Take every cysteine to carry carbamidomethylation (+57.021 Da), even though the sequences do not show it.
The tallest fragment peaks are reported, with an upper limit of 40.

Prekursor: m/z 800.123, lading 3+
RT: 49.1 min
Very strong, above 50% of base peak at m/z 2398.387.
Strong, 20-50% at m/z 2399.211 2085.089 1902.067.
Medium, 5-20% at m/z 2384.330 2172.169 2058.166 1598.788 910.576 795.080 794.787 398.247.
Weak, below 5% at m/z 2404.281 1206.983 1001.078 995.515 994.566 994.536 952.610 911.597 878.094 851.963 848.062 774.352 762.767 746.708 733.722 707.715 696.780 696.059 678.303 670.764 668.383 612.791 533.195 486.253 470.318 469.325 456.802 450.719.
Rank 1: INLGVGAYRTEEGKPLVLDVVR
How sure: uncertain
Ions assigned:
398.247	b4
668.383	y12-H2O²⁺
910.576	y8
1001.078	y18²⁺
1902.067	y17
2058.166	y19
2398.387	precursor

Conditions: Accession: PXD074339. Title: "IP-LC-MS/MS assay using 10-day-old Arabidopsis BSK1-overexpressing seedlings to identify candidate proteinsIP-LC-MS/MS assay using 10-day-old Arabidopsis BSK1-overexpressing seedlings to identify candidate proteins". Sample source (organism): Arabidopsis thaliana. Digestion protease: trypsin. Tandem mass spectra were obtained on timsTOF Pro by means of CID fragmentation.